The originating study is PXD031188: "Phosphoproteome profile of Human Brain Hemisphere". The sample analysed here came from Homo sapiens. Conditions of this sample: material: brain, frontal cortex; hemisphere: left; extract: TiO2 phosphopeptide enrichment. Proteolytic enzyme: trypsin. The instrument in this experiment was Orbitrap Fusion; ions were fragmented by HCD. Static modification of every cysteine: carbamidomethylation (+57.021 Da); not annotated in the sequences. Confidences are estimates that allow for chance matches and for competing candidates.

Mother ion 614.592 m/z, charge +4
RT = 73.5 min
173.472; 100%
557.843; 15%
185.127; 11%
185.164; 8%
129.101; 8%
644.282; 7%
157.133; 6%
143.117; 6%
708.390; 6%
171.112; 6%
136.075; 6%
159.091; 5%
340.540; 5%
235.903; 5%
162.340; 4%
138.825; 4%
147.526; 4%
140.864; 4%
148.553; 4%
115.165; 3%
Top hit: IAVGSDADVVIWDPDKLKTITAK
Conf.: tentative, 60%
Neutral mass: 2454.339 Da
Assigned peaks:
* 129.101 = y1-H2O+
* 157.133 = a2+
* 159.091 = imm. W
* 185.127 = b2+
* 557.843 = y10++
* 708.390 = y12++